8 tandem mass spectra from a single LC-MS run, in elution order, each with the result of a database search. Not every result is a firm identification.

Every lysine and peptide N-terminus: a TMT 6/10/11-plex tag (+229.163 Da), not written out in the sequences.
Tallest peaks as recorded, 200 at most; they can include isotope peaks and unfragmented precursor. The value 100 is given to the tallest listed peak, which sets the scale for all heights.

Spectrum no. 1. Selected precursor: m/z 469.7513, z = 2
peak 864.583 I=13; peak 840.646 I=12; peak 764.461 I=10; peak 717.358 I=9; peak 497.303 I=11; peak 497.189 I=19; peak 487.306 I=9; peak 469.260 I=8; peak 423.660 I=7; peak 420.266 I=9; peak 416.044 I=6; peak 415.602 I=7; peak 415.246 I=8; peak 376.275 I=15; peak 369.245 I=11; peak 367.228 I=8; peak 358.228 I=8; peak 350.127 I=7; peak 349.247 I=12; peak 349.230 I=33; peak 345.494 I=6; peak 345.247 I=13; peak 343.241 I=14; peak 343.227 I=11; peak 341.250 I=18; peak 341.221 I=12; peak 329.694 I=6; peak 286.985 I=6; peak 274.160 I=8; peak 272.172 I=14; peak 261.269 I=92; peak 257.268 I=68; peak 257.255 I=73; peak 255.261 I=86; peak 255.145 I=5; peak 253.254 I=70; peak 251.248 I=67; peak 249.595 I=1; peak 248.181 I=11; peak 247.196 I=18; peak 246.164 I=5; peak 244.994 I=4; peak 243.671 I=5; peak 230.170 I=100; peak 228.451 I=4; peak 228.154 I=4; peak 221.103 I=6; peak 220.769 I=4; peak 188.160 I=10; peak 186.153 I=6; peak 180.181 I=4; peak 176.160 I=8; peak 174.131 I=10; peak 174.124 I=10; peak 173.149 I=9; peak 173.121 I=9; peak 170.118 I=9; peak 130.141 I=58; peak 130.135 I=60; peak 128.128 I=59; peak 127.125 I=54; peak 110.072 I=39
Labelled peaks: no assignments
Assignment: no reliable match
Neutral mass: 937.488 Da

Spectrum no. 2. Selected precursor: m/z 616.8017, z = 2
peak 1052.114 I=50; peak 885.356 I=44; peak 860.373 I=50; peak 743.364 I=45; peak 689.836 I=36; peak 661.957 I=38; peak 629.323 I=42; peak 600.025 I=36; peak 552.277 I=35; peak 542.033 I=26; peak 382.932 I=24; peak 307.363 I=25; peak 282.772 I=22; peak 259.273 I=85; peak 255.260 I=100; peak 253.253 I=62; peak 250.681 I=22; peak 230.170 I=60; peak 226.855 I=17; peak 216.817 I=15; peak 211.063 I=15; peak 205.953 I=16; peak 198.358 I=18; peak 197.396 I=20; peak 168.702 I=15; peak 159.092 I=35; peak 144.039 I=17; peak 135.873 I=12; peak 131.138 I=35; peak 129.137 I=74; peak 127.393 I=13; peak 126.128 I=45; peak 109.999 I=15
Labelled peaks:
b7 629.323
b8 743.364
imm(W) 159.092
whole tag 230.170
reporter ion 126.128
reporter ion 129.137
reporter ion 131.138
Assignment: GGGGGGGNWRE - 0.60
Neutral mass: 1231.589 Da

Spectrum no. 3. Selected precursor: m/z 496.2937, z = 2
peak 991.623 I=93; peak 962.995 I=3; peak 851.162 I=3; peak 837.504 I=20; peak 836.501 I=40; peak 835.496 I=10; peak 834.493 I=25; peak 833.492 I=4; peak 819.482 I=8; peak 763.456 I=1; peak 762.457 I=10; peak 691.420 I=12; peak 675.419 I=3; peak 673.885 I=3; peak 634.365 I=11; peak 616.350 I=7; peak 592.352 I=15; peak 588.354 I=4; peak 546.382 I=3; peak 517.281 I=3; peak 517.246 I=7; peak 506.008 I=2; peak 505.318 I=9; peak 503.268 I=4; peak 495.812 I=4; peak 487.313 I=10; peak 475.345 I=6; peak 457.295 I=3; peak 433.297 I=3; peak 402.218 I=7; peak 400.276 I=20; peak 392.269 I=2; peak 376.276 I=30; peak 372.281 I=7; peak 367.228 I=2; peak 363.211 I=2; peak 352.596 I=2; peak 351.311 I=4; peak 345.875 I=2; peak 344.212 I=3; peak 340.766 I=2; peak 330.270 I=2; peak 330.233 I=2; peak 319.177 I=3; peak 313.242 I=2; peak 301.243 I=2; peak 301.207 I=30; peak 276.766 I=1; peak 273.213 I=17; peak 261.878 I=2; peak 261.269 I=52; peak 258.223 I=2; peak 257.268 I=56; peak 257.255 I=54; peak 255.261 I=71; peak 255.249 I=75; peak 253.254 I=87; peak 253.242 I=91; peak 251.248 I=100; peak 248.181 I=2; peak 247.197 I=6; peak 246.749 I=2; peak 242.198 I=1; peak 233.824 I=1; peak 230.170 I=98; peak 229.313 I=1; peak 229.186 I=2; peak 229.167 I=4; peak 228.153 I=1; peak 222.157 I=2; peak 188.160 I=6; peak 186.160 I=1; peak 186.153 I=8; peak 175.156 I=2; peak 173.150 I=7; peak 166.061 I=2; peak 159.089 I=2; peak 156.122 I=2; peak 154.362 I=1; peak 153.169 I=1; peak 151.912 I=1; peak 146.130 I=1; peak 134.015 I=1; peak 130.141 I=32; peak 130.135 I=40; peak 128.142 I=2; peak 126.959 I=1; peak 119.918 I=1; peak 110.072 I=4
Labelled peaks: no assignments
Assignment: unknown
Neutral mass: 990.573 Da

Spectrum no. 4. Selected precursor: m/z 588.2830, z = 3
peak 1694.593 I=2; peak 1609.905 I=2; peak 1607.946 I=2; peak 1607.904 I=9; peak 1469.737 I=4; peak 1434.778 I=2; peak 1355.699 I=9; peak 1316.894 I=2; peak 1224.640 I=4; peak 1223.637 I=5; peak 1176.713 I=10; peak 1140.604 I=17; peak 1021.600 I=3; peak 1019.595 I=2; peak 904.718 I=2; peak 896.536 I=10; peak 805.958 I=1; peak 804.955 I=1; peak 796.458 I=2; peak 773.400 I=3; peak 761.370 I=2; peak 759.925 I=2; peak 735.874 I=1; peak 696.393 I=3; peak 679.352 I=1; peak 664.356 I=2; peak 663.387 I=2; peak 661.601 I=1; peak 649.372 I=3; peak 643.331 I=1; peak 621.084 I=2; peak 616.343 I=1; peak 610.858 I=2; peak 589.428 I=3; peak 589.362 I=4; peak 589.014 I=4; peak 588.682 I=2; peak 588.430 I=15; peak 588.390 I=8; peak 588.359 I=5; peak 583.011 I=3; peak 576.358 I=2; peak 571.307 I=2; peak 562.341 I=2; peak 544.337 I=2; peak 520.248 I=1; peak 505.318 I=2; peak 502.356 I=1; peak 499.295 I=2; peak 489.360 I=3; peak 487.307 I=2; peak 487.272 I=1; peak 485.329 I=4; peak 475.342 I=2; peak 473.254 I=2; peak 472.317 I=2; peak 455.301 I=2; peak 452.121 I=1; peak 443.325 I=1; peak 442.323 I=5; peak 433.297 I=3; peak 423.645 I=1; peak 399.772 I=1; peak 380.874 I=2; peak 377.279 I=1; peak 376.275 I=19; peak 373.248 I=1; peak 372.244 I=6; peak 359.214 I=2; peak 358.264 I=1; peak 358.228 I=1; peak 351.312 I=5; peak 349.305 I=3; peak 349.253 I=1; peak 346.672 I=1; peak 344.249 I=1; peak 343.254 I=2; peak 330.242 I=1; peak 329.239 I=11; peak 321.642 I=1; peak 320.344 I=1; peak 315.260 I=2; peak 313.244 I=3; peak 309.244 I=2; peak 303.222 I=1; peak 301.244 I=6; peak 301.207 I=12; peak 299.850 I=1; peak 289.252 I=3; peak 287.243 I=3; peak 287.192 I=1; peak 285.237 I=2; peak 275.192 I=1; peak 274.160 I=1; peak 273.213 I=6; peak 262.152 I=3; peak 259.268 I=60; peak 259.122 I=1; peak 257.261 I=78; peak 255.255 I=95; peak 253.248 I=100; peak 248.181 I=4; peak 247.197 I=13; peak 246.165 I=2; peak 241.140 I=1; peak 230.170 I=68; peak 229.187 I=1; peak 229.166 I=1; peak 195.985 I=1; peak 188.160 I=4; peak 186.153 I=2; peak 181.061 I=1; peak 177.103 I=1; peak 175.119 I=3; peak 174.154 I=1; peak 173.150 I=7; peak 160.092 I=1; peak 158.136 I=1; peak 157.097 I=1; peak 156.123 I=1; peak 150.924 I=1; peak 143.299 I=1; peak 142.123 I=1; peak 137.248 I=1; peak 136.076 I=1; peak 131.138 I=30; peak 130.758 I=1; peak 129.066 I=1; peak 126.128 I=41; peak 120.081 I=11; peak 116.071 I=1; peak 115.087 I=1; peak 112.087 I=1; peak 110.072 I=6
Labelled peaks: no assignments
Assignment: no reliable match
Neutral mass: 1761.827 Da

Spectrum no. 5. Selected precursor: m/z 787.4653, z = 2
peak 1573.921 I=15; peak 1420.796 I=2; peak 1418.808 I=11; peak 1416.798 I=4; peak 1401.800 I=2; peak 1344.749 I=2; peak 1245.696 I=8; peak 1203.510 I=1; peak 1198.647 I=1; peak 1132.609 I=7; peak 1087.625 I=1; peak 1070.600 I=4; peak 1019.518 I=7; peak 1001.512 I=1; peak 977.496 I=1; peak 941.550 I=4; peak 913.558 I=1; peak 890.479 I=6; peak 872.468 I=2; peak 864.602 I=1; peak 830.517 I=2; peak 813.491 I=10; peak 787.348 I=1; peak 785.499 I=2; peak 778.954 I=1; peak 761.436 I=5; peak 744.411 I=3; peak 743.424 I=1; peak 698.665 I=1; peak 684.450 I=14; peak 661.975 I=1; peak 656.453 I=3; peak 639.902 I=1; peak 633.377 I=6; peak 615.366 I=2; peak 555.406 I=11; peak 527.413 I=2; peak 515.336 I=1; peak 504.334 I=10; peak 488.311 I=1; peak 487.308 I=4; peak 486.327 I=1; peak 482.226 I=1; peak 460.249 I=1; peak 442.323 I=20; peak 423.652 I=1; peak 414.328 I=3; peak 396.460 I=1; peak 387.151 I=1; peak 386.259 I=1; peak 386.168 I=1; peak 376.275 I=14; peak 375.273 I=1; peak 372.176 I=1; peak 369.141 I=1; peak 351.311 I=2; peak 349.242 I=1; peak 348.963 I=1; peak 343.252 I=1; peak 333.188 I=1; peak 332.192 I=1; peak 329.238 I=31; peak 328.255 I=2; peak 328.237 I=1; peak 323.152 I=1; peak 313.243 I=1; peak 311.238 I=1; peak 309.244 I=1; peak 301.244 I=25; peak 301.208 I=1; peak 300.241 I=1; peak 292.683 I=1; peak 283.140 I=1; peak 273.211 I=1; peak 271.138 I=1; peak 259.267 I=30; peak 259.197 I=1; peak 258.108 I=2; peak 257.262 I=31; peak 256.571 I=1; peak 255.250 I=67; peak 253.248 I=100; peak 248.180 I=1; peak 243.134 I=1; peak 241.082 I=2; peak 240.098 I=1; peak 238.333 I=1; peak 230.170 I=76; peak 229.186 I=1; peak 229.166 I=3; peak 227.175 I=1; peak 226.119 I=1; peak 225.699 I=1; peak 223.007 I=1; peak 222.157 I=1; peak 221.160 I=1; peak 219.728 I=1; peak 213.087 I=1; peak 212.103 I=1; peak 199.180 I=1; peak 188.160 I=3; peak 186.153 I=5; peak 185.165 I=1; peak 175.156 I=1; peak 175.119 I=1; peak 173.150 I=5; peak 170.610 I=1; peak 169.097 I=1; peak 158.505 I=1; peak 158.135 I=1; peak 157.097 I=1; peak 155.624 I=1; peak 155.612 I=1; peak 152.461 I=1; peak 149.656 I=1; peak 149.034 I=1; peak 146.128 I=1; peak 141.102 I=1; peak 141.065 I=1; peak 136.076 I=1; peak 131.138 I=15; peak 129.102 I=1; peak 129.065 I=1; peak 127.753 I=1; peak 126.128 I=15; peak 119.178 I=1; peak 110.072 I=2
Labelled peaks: no assignments
Assignment: no peptide assigned
Neutral mass: 1572.916 Da

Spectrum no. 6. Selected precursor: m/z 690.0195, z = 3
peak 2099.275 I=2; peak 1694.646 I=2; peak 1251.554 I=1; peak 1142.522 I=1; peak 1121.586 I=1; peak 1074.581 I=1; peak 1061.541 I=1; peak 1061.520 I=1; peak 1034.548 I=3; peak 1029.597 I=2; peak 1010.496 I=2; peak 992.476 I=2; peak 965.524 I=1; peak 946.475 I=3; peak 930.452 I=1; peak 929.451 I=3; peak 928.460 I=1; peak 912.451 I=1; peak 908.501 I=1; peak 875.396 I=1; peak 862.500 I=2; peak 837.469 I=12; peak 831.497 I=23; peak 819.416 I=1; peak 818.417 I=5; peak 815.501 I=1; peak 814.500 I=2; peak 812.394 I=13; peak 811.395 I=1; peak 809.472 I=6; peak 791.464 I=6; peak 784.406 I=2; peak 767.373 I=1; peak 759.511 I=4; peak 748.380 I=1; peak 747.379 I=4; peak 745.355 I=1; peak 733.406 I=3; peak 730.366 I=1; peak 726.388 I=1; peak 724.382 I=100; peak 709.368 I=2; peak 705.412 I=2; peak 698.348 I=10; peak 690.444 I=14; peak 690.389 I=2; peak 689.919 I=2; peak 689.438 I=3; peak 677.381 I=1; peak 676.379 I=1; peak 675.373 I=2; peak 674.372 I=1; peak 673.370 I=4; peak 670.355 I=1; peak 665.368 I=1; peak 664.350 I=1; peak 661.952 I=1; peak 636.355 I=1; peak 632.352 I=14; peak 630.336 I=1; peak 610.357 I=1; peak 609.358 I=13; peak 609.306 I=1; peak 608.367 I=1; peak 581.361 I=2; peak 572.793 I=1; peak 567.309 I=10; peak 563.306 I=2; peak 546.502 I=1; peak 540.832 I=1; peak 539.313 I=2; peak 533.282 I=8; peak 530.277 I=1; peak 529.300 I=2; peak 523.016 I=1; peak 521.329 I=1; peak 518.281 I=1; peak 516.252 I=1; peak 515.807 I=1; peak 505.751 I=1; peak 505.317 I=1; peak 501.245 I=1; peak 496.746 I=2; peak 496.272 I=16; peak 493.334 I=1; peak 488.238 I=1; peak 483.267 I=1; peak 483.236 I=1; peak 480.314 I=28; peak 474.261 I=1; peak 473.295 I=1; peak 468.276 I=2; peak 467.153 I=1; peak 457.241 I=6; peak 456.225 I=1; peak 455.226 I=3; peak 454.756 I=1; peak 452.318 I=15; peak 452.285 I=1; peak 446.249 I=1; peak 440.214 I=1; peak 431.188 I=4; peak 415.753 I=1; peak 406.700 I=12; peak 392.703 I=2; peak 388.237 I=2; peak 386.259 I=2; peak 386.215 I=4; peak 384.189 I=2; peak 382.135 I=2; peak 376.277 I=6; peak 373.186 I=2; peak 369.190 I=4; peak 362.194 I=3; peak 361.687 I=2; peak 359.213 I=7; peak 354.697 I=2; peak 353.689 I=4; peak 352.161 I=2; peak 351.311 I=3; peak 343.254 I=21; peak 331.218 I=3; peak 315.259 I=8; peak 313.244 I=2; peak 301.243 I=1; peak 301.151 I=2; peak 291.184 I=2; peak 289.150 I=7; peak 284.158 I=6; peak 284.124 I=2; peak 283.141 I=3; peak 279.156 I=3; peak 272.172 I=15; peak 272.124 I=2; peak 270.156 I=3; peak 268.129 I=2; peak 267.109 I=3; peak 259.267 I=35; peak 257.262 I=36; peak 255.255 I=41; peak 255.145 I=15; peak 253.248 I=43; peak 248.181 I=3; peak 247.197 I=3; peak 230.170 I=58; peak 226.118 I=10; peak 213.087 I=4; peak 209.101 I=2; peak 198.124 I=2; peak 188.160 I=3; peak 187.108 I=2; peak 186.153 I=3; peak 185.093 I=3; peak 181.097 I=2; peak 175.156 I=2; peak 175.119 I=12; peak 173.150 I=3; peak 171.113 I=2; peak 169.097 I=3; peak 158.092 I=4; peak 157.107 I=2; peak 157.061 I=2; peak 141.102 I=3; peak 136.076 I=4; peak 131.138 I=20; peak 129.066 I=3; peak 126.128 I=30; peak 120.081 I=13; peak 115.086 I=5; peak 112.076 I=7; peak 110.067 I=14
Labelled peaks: no assignments
Assignment: unknown
Neutral mass: 2067.037 Da

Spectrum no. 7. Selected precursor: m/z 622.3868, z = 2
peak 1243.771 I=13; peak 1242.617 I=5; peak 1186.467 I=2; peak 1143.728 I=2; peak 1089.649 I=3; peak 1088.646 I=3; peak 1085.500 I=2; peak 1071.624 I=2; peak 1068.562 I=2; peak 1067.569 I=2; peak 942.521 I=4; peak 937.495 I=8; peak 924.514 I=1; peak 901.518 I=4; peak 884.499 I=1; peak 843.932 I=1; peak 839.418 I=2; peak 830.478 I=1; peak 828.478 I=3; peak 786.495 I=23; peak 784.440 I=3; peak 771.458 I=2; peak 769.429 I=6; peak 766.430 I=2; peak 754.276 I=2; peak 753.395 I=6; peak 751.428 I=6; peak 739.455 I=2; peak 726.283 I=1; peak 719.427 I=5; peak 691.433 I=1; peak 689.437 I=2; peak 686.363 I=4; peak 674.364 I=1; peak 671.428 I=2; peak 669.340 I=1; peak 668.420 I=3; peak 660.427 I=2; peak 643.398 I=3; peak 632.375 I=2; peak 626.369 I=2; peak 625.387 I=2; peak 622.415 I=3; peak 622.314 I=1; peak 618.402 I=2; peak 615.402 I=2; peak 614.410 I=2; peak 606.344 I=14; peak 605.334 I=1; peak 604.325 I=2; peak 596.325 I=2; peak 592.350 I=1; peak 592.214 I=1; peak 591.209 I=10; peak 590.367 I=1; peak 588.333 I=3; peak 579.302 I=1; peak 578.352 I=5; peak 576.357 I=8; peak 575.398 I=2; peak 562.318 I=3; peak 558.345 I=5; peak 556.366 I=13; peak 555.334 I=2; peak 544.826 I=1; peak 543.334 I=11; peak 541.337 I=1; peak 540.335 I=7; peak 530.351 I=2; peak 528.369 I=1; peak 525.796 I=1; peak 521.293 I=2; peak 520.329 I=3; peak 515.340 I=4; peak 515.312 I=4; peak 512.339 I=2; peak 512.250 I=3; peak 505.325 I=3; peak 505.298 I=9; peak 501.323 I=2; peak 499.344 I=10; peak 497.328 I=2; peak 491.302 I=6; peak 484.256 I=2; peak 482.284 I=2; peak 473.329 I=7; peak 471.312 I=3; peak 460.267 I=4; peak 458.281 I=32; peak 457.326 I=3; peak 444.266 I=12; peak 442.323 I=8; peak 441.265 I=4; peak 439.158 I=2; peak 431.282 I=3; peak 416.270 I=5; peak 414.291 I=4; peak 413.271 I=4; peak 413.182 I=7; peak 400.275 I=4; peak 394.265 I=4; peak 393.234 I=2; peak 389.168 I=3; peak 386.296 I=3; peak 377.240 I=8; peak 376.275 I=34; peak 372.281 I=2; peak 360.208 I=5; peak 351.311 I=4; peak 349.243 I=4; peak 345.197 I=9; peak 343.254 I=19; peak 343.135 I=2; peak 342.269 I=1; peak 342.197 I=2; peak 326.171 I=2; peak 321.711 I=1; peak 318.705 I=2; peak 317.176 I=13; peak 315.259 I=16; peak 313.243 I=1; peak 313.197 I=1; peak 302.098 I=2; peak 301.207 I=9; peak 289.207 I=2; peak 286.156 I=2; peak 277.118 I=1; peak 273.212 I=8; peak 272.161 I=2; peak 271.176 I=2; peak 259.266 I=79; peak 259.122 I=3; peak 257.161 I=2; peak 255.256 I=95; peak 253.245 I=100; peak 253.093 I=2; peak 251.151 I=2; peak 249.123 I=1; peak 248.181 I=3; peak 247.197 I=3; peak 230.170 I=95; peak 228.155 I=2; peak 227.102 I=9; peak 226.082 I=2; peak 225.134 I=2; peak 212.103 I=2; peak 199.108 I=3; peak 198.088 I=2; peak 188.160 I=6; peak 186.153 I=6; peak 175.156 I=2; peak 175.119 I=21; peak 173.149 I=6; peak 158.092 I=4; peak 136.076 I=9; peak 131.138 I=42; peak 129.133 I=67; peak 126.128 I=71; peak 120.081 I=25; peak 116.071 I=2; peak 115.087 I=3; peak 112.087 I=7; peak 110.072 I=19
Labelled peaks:
y1 376.275
y2 505.325
y3 576.357
y4 689.437
y5 786.495
y6 901.518
b1 343.254
b2 458.281
b3 555.334
b4 668.420
b5 739.455
y3-H2O 558.345
y4-H2O 671.428
y6-NH3 884.499
a1 315.259
parent 1243.771
whole tag 230.170
reporter ion 126.128
reporter ion 129.133
reporter ion 131.138
Assignment: LDPLAEK - 0.55; IDPLAEK - 0.15
Neutral mass: 1242.759 Da
Further peaks fit a co-eluting peptide: IVNSQGNAVFDDK, 3+, precursor 622.35. Ions: b2 442.323, y2 491.302, b3 556.366, b4 643.398, y4 753.395, b5 771.458, b6 828.478, b7 942.521

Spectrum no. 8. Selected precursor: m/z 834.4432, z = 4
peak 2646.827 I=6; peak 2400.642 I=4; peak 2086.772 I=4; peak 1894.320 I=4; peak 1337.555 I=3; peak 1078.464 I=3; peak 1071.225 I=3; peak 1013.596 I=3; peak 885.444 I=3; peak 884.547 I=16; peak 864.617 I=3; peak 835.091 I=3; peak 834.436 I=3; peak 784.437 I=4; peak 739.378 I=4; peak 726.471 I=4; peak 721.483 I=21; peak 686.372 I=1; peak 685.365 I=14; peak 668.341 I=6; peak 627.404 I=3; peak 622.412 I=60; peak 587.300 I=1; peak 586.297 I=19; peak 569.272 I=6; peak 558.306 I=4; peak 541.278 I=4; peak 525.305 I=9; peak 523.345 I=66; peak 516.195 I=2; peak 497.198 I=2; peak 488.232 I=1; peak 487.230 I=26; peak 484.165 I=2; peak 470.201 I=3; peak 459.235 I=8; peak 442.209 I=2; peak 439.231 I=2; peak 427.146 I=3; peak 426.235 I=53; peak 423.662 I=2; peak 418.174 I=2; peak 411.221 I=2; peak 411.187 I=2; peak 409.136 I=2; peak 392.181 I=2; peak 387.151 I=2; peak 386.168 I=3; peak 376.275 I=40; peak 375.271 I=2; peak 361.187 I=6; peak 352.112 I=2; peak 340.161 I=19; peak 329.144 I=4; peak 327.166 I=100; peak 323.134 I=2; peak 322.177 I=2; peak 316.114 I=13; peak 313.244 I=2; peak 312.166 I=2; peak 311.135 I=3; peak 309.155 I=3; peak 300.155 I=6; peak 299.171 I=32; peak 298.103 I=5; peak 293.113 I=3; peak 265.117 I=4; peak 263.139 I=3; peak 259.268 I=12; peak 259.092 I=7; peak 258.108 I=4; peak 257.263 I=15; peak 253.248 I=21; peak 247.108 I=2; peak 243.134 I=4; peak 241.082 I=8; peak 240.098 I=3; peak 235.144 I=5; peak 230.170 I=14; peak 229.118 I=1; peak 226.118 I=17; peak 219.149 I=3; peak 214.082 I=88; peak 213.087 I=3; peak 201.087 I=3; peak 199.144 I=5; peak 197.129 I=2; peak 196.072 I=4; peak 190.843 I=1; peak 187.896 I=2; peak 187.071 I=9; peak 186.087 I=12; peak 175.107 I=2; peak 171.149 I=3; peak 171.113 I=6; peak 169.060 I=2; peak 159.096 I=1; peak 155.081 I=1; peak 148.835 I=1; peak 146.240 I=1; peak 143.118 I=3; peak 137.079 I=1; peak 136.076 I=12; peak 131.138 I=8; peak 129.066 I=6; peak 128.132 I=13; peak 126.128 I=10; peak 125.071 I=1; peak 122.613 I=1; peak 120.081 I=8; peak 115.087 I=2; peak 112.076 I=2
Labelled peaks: no assignments
Assignment: no peptide assigned
Neutral mass: 3333.744 Da

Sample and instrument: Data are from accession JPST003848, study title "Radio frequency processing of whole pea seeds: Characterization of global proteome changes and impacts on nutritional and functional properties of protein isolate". The specimen is from Lathyrus oleraceus subsp. oleraceus. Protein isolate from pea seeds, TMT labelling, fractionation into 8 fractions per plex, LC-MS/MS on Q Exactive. The sample: material: seed protein isolate. The digesting enzyme was trypsin. Acquisition instrument: Q Exactive.